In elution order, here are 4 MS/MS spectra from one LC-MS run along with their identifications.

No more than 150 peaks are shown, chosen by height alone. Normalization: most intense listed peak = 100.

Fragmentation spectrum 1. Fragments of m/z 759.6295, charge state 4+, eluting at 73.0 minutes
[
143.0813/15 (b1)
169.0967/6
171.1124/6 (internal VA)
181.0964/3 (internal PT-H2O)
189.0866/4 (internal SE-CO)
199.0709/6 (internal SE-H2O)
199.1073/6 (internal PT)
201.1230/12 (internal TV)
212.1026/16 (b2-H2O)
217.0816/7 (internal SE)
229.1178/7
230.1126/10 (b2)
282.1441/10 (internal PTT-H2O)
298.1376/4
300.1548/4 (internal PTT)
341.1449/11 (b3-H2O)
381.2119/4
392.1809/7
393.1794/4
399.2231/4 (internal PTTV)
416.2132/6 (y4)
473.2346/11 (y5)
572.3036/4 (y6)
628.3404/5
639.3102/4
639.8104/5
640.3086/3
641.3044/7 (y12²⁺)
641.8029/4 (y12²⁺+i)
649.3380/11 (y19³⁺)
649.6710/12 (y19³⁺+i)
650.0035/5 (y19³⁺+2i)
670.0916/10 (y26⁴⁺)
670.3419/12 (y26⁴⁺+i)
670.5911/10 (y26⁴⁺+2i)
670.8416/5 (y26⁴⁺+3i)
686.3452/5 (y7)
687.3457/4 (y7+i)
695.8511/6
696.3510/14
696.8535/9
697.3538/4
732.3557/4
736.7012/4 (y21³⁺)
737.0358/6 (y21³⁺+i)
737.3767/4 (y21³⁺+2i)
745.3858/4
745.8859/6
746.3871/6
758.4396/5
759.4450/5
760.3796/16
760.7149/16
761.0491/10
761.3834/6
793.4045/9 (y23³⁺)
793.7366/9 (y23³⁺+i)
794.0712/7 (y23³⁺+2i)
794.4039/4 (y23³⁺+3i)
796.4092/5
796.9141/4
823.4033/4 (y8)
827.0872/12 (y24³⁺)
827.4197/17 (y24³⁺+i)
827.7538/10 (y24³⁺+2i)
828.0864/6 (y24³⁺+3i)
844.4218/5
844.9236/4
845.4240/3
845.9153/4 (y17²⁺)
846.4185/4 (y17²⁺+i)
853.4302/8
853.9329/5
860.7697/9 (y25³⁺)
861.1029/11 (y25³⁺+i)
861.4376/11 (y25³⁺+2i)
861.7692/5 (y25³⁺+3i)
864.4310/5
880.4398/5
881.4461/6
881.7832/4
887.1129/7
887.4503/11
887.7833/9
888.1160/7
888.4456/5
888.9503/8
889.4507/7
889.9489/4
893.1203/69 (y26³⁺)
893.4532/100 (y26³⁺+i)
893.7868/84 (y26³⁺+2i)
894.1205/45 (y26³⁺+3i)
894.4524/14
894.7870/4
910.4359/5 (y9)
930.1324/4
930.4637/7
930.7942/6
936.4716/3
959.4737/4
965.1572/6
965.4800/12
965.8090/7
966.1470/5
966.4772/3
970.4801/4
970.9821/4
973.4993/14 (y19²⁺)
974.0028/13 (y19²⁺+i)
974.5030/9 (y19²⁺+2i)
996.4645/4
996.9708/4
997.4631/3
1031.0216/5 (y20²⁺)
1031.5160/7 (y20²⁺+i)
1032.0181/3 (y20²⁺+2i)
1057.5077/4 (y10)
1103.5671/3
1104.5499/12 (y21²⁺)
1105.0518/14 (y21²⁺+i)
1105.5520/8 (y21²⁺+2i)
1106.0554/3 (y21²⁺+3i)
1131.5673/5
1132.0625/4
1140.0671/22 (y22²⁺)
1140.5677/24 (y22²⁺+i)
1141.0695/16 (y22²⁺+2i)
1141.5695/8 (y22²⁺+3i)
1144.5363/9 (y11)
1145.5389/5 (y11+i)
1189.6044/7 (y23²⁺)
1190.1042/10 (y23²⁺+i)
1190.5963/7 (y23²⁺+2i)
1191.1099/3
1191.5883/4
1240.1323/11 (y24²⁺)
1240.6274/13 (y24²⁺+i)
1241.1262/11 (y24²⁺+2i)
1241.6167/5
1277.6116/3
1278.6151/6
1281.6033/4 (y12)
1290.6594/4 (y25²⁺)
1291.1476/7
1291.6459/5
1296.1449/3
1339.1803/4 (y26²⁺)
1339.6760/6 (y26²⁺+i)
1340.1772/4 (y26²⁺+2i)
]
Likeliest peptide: (carb)-VSEPTTVAFDVRPGGVVHSFSHNVGPGDK (prob. 0.99)

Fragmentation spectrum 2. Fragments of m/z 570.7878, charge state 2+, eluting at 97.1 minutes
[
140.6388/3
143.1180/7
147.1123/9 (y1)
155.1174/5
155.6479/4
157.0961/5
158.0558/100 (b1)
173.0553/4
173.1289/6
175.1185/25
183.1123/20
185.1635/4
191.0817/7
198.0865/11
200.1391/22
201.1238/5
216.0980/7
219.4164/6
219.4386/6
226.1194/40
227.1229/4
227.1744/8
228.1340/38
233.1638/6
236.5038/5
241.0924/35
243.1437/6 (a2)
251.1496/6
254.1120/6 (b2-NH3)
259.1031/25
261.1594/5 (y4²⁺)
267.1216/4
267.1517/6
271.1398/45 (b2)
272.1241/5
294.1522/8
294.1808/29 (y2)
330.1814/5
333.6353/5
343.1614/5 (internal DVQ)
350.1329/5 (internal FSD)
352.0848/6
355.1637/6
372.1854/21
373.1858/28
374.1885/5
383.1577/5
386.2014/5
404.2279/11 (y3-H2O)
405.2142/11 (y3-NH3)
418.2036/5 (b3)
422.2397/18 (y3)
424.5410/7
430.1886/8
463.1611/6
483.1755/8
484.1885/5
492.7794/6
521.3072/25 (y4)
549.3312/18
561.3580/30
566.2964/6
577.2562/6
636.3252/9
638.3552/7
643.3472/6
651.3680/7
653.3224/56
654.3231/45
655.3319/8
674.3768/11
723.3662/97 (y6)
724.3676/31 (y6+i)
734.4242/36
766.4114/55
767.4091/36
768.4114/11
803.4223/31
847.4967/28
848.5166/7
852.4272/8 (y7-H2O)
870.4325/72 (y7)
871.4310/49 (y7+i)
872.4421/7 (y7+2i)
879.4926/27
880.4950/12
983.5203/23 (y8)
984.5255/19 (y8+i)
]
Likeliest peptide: (carb)-NLFSDVQFK (prob. 0.99)

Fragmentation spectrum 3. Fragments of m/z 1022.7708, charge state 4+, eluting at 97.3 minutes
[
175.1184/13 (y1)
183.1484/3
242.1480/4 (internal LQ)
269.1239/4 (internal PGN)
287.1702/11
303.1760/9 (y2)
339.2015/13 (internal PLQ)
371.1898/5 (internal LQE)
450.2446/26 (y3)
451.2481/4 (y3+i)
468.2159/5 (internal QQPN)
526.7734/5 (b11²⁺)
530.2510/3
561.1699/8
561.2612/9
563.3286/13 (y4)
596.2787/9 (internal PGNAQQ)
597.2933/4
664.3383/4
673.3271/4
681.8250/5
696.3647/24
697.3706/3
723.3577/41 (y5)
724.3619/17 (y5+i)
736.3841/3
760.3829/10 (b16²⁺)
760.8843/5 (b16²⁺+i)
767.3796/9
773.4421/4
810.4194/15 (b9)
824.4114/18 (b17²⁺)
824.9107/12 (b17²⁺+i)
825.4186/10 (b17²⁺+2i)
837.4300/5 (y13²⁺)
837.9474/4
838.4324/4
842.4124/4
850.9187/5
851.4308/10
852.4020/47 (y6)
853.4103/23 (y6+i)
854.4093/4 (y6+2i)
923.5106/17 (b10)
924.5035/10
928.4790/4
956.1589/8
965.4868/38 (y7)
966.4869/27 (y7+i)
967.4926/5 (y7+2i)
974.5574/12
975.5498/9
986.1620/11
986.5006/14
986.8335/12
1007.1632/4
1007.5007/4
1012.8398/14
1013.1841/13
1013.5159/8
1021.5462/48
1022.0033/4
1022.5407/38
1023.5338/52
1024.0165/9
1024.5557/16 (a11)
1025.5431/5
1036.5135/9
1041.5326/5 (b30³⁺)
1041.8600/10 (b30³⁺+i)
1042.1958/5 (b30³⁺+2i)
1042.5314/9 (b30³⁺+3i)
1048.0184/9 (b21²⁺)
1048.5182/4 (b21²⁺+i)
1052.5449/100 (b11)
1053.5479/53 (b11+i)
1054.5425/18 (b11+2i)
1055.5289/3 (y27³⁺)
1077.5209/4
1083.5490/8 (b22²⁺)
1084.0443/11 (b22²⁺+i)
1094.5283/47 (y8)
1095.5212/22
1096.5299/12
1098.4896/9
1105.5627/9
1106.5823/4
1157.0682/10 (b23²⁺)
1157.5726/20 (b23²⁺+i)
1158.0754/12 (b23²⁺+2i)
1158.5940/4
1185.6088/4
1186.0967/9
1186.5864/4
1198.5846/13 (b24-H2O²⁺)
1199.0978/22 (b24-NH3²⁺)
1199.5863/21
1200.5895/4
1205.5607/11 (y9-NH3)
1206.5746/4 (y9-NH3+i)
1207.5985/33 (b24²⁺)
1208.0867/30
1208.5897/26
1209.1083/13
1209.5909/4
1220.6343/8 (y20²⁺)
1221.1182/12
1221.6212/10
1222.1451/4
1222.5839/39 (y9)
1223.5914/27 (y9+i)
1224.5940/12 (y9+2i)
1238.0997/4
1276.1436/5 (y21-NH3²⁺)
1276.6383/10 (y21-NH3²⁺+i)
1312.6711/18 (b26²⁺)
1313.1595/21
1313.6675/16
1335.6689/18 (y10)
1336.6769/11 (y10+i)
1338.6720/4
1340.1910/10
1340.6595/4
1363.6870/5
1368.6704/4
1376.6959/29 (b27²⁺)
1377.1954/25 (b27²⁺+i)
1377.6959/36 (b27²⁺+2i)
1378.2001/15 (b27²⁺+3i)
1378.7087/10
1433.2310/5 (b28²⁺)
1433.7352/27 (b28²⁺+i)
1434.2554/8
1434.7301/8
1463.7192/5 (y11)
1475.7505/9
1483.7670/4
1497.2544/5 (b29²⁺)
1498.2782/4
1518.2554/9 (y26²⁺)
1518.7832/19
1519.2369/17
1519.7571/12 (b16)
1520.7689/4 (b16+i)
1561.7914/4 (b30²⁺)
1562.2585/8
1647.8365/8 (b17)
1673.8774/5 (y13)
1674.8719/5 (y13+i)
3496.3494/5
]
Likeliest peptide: SRPQGAVGGLEPGNAQQPNVHAFTPLQLQELEC(cam)IFQR picked at isotope +1 (prob. 0.90)

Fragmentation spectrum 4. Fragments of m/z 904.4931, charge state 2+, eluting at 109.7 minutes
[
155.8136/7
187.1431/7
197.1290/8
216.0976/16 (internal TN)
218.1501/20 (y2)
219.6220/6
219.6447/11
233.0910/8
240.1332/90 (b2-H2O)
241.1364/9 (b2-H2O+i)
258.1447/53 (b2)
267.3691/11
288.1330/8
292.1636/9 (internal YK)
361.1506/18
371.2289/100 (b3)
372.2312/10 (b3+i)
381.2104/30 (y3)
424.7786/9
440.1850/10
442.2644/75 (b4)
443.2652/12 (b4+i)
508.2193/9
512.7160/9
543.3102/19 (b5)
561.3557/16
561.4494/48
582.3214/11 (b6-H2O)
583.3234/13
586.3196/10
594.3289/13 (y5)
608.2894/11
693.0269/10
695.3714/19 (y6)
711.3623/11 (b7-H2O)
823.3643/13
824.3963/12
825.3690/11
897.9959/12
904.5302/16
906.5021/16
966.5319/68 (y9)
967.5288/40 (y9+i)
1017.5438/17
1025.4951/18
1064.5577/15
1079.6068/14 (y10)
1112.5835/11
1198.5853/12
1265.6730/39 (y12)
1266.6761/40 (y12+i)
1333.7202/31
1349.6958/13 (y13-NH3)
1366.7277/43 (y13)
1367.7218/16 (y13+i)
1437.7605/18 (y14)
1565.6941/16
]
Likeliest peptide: (carb)-TILATGELGTLTNVYKA (prob. 0.99)

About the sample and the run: In terms of species, the sample is from Homo sapiens. Experimental condition: strain: NB4; material: cells; medium: RPMI-1640; method: label-free nanoLC-MS/MS, Q Exactive, Top10 HCD. How were the ions fragmented? By HCD.